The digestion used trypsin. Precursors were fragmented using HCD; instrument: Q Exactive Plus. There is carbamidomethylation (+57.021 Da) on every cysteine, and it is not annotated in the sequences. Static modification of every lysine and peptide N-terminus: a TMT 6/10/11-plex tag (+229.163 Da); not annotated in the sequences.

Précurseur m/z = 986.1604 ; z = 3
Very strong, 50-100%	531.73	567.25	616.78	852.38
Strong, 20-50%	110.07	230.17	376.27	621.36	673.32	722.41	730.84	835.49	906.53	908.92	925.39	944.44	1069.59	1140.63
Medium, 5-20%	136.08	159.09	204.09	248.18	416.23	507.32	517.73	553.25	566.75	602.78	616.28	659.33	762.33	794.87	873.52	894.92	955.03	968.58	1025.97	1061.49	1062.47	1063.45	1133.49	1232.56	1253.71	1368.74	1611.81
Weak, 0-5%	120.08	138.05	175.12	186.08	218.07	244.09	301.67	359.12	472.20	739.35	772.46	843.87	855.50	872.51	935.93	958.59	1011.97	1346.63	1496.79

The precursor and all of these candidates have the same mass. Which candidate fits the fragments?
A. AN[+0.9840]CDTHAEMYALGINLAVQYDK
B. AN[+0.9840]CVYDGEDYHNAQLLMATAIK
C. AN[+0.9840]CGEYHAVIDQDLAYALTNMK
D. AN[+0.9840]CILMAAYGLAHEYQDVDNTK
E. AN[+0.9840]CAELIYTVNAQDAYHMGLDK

AN[+0.9840]CGEYHAVIDQDLAYALTNMK, listed as C. b and y ions with a match: 2 for A, 2 for B, 28 for C, 3 for D and 2 for E.

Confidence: 98%
Explained peaks: 567.25 -> b8 2+; 616.78 -> b9 2+; 852.38 -> b13 2+; 531.73 -> b7 2+; 944.44 -> b15 2+; 906.53 -> y6; 722.41 -> y4; 730.84 -> b11 2+; 1069.59 -> y7; 376.27 -> y1; 835.49 -> y5; 908.92 -> b14 2+; 110.07 -> immonium H; 621.36 -> y3; 1140.63 -> y8; 673.32 -> b10 2+; 230.17 -> whole tag; 925.39 -> b6; 507.32 -> y2; 416.23 -> b2; 762.33 -> b5; 794.87 -> b12 2+; 1061.49 -> b17 2+; 1025.97 -> b16 2+; 1253.71 -> y9; 136.08 -> immonium Y; 1133.49 -> b8; 1368.74 -> y10; 1232.56 -> b9; 1611.81 -> y12; 359.12 -> internal-DQD; 843.87 -> b13-NH3 2+; 244.09 -> internal-DQ; 935.93 -> b15-NH3 2+; 472.20 -> internal-IDQD; 1496.79 -> y11